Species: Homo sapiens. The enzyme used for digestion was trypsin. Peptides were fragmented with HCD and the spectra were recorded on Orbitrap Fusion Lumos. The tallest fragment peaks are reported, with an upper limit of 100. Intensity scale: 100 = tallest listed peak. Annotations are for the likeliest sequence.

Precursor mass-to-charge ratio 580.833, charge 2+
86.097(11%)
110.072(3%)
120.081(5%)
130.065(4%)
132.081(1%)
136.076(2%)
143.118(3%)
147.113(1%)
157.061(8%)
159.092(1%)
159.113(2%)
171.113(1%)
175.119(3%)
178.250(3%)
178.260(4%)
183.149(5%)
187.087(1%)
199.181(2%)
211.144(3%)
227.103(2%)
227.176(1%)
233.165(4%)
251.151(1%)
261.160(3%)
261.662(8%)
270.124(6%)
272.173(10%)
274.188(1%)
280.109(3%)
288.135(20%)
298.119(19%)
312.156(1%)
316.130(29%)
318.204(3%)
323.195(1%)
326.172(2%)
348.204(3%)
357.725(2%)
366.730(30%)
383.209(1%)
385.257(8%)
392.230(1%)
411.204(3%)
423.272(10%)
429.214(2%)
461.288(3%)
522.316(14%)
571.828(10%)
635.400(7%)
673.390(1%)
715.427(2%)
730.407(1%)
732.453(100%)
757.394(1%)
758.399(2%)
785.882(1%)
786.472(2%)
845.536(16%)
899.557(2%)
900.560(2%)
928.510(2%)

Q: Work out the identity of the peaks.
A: 175.119 is y1, 272.173 is y2, 385.257 is y3, 522.316 is y4, 261.662 is y4++, 635.400 is y5, 318.204 is y5++, 732.453 is y6, 366.730 is y6++, 845.536 is y7, 423.272 is y7++, 316.130 is b2, 429.214 is b3, 715.427 is y6-NH3, 298.119 is b2-H2O, 411.204 is b3-H2O, 758.399 is b6-H2O, 288.135 is a2, 571.828 is precursor-H2O++, 183.149 is int. LP-CO, 211.144 is int. LP, 251.151 is int. LH, 348.204 is int. PLH, 461.288 is int. LPLH, 86.097 is imm(L/I), 110.072 is imm(H), 159.092 is imm(W)

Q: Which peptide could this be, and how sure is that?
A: EWLPLHLPR
Assignment confidence: confident